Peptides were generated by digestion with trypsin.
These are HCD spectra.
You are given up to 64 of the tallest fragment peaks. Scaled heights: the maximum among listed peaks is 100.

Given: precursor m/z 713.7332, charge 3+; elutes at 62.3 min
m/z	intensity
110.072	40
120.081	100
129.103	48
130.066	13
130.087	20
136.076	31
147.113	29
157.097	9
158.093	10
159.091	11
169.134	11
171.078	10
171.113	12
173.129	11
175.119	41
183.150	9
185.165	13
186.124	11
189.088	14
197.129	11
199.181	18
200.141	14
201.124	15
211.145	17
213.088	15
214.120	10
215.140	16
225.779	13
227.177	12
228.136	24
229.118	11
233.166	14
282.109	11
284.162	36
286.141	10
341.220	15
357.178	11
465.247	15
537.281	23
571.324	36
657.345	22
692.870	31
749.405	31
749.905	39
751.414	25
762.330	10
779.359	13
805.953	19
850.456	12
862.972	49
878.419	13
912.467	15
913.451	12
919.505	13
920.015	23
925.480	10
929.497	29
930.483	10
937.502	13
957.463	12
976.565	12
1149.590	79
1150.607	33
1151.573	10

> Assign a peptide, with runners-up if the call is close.
STLLNLLAGDLVPSEGEVRR (prob. 0.99)

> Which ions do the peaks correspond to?
y(1): 175.119
y(8): 929.497
y(8)(2+): 465.247
y(10)(2+): 571.324
y(12)(2+): 657.345
y(13)(2+): 692.870
y(14)(2+): 749.405
y(15)(2+): 805.953
y(16)(2+): 862.972
y(17)(2+): 919.505
b(2): 189.088
y(1)-NH3: 158.093
y(8)-NH3: 912.467
b(2)-H2O: 171.078
b(3)-H2O: 284.162
int GDL: 286.141
int LLN: 341.220
int LAGD: 357.178
y(14)(2+) iso1: 749.905

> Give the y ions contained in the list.
y1, y8, y10, y12, y13, y14, y15, y16 and y17.

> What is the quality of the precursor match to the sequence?
With a calculated m/z of 713.7305, the error comes to +3.8 ppm.

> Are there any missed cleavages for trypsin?
1 found, after R19.

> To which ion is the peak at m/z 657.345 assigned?
Peak m/z 657.345 -> y(12)(2+): the last 12 residues (GDLVPSEGEVRR), charge 2+.